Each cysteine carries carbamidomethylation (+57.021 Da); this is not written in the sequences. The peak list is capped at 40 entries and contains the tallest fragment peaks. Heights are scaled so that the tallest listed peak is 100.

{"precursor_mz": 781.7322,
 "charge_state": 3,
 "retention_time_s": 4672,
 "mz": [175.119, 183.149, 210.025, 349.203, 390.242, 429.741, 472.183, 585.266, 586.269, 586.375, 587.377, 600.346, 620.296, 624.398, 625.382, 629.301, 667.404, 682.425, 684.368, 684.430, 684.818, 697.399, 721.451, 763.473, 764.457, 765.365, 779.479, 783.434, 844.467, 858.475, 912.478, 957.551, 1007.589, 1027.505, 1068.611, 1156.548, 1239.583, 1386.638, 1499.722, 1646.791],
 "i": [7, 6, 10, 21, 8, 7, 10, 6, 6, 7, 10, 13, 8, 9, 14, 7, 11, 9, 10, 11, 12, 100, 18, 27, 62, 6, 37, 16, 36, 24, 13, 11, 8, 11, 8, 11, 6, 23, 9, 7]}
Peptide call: DALREVVEDETELFPPNLTR (prob. 99%)
PTMs: none
Intensity explained: 51%
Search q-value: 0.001
Observed mass: 2342.175 Da
Termini: one end was not made by the enzyme
Order not shown by the fragments: D1-V6, P16-T19
Peaks accounted for: 175.12: y1 | 349.20: y6^2 | 600.35: y5 | 620.30: b11-H2O^2 | 629.30: b11^2 | 684.37: b6 | 684.82: b12-H2O^2 | 697.40: y6 | 783.43: b7 | 844.47: y7 | 912.48: b8 | 957.55: y8 | 1027.51: b9 | 1156.55: b10 | 1239.58: b11-H2O | 1386.64: b12 | 1499.72: b13 | 1646.79: b14

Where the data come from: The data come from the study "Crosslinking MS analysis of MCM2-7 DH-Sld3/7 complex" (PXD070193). The sample originates from Saccharomyces cerevisiae. Conditions of this sample: run type: fraction series; material: purified MCM2-7 double hexamer-Sld3/Sld7 protein complex; treatment: BS3 crosslinking; dose: 5 mM BS3; extract: tryptic peptides, size exclusion enriched crosslinked peptides; fraction: SEC fraction 8. Enzyme used for proteolysis: trypsin. Run on Orbitrap Fusion Lumos.